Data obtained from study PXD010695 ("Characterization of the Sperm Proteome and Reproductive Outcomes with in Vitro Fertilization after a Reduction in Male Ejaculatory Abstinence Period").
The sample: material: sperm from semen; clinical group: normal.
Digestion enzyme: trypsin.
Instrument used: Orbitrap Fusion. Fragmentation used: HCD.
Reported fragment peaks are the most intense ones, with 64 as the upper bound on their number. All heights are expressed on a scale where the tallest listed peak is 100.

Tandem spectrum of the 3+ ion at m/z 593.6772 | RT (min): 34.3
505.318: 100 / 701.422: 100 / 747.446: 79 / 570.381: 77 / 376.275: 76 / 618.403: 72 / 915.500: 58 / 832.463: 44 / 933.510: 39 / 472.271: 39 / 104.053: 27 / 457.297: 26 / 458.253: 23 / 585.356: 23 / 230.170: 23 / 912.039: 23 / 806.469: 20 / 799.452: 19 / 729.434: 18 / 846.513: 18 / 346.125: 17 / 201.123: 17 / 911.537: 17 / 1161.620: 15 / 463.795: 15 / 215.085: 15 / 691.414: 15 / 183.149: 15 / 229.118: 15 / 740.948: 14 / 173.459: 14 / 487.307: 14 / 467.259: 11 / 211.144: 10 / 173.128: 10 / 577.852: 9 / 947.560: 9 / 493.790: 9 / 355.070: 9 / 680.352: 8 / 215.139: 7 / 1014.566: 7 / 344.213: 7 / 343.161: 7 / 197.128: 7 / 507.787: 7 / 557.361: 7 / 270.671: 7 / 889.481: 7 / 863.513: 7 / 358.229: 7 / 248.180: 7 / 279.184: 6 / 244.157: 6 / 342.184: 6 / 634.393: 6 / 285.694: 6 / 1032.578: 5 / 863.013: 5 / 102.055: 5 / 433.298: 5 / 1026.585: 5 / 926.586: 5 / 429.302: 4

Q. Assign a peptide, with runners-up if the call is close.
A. (+229.16)-NILMMTVELEK(+229.16)
Confidence: 99%
Alternatives: none found

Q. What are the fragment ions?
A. 102.055 = E immonium; 104.053 = M immonium; 173.128 = internal-TV-CO; 201.123 = internal-TV; 229.118 = internal-VE; 230.170 = tag ion; 244.157 = y2-H2O 2+; 344.213 = b1; 376.275 = y1; 429.302 = a2; 457.297 = b2; 487.307 = y2-H2O; 505.318 = y2; 570.381 = b3; 618.403 = y3; 701.422 = b4; 729.434 = y4-H2O; 747.446 = y4; 832.463 = b5; 846.513 = y5; 915.500 = b6-H2O; 933.510 = b6; 947.560 = y6; 1014.566 = b7-H2O; 1032.578 = b7; 1161.620 = b8

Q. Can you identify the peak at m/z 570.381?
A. mz=570.381; ion=b3; description=the first 3 residues (NIL), charge 1+

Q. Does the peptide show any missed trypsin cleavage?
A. Count: 0.